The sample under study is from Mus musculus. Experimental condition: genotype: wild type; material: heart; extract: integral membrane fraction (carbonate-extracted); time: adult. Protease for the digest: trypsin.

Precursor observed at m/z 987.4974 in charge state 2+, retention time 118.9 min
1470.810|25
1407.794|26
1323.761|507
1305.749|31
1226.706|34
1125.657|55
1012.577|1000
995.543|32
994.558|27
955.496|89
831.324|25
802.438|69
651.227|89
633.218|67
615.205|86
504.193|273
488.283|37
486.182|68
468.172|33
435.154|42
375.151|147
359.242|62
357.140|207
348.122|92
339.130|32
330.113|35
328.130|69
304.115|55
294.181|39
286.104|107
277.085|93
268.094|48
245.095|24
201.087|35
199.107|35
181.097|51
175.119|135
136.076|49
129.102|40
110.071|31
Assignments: 175.119 [y(1)]; 359.242 [y(3)]; 488.283 [y(4)]; 802.438 [y(8)]; 1012.577 [y(10)]; 1125.657 [y(11)]; 1226.706 [y(12)]; 1323.761 [y(13)]; 1470.810 [y(14)]; 304.115 [b(3)]; 375.151 [b(4)]; 504.193 [b(5)]; 651.227 [b(6)]; 994.558 [y(10)-H2O]; 995.543 [y(10)-NH3]; 1305.749 [y(13)-H2O]; 286.104 [b(3)-H2O]; 357.140 [b(4)-H2O]; 486.182 [b(5)-H2O]; 633.218 [b(6)-H2O]; 831.324 [b(8)-H2O]; 955.496 [parent-CH4SO^2]; 181.097 [internal-PT-H2O]; 199.107 [internal-PT]; 201.087 [internal-AE]; 245.095 [internal-M[+15.9949]P]; 277.085 [internal-EM[+15.9949]]; 330.113 [internal-AEM[+15.9949]-H2O]; 348.122 [internal-AEM[+15.9949]]; 435.154 [internal-SAEM[+15.9949]]
Top hit: [+27.9949]-TSSAEM[+15.9949]PTIPLGSAVEAIR
Confidence: 0.50
Other candidates: TS[+27.9949]SAEM[+15.9949]PTIPLGSAVEAIR (0.15); TSS[+27.9949]AEM[+15.9949]PTIPLGSAVEAIR (0.15); T[+27.9949]SSAEM[+15.9949]PTIPLGSAVEAIR (0.10)
Taxon: Mus musculus